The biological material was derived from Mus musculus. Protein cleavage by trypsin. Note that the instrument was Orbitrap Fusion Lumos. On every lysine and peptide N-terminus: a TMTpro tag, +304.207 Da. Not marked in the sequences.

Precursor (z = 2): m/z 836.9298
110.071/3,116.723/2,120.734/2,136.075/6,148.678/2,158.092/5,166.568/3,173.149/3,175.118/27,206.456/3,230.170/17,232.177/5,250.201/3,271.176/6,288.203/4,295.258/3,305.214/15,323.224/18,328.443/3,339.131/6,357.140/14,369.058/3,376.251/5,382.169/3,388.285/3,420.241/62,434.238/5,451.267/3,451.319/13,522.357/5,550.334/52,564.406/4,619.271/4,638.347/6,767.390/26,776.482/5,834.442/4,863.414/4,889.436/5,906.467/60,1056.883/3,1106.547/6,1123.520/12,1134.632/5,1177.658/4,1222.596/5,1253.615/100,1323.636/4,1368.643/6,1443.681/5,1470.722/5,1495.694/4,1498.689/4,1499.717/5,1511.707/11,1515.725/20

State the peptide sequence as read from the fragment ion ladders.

The precursor at m/z 836.9298 with charge 2+ has a neutral mass of 1671.845 Da.

y series, reading in from the C-terminus, initial value water plus a proton (19.018):
y1 175.118: +156.100 = R
y2 288.203: +113.085 = L/I
y3 451.267: +163.064 = Y
y4 550.334: +99.067 = V
y? 906.467: +356.133 = a gap that this step does not resolve
y? 1106.547: +200.080 = a gap that fits A + E, or C + P (order open)
y? 1253.615: +147.068 = F
MH+ exceeds the last y ion by 419.24, corresponding to possibly D, after taking off the terminal +304.21

Here is the b series, read from the N-terminus and starting from a proton (1.007):
b1 420.241: +419.234 = possibly D, after taking off the terminal +304.21
b3 638.347: +218.106 = a gap that fits A + F (order open)
b4 767.390: +129.043 = E
b? 1123.520: +356.130 = a gap that this step does not resolve
b? 1222.596: +99.076 = V
From the final b ion to the whole peptide (MH+ minus water): 432.25 = a gap that this step does not resolve

b 638.347 plus y 1106.547 differs from the neutral mass plus two protons by 71.03 = A

Sequence with mass gaps: [419.234 Da]FAE[356.130 Da]VYLR. L stands for leucine or isoleucine, which have the same mass.

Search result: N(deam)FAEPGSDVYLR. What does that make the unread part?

Gap 419.234 -> (tmtpro)-N(deam) (419.234)
Gap 356.130 -> PGSD (356.133)
Total: 1671.843 Da calculated, 1671.845 Da from the precursor.

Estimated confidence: high
Labelled peaks: 175.118 y(1) +R, 288.203 y(2) +L, 451.267 y(3) +Y, 550.334 y(4) +V, 906.467 y(8), 1106.547 y(10) +AE, 1253.615 y(11) +F, 420.241 b(1) +N(deam), 638.347 b(3) +FA, 767.390 b(4) +E, 1123.520 b(8), 1222.596 b(9) +V, 158.092 y(1)-NH3, 271.176 y(2)-NH3, 434.238 y(3)-NH3, 889.436 y(8)-NH3, 357.140 internal-PGSD, 619.271 internal-PGSDVY, 136.075 Imm-Y, 305.214 whole tag